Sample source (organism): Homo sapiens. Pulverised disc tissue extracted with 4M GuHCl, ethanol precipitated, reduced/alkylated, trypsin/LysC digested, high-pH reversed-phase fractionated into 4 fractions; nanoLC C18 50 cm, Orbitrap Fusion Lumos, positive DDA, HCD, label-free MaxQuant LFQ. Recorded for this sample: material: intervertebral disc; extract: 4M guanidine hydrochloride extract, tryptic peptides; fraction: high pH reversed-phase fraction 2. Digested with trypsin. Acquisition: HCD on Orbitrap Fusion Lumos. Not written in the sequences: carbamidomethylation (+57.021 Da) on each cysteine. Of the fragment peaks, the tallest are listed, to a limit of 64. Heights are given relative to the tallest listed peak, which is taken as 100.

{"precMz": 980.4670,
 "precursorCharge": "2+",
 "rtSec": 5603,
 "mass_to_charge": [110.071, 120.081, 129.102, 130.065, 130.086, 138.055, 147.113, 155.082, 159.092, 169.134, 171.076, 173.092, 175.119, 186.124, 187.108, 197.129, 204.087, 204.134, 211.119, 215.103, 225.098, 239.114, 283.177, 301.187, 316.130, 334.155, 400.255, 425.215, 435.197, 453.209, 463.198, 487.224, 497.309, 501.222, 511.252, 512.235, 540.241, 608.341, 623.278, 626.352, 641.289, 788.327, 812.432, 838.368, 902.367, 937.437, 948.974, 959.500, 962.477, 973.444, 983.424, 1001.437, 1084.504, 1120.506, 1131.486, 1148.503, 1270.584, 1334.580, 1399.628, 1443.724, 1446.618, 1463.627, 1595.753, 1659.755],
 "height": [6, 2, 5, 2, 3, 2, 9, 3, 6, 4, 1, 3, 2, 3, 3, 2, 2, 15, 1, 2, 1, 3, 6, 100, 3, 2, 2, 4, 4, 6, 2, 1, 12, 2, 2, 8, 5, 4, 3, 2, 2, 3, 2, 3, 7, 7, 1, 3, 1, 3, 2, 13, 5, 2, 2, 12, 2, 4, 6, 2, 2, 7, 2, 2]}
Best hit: DVTHSTM[+15.9949]NVFWEPVPGK
Chance of being right: 99%
Other possibilities: none
Modified residues: oxidation on M7
Theoretical neutral mass: 1958.9196 Da
Precursor error: -0.1 ppm
Bond coverage: 14 of 16
Species: Homo sapiens
Observed mass: 1958.919 Da
Peak identities: 110.071: H immonium | 120.081: F immonium | 129.102: y1-H2O | 130.086: y1-NH3 | 147.113: y1 | 155.082: int PG | 159.092: W immonium | 169.134: int PV-CO | 186.124: y2-H2O | 187.108: a2 | 197.129: int PV | 204.134: y2 | 211.119: int TH-CO | 215.103: b2 | 225.098: int HS | 239.114: int TH | 283.177: y3-H2O | 301.187: y3 | 316.130: int WE | 334.155: int FW | 400.255: y4 | 425.215: a4 | 435.197: b4-H2O | 453.209: b4 | 463.198: int FWE | 497.309: y5 | 501.222: b9^2 | 540.241: b5 | 608.341: y6-H2O | 623.278: b6-H2O | 626.352: y6 | 641.289: b6 | 788.327: b7 | 812.432: y7 | 838.368: b8-CH4SO | 902.367: b8 | 937.437: b9-CH4SO | 959.500: y8 | 973.444: a9 | 983.424: b9-H2O | 1001.437: b9 | 1084.504: b10-CH4SO | 1120.506: a10 | 1131.486: b10-NH3 | 1148.503: b10 | 1270.584: b11-CH4SO | 1334.580: b11 | 1399.628: b12-CH4SO | 1443.724: y13-CH4SO | 1463.627: b12 | 1595.753: b14-CH4SO | 1659.755: b14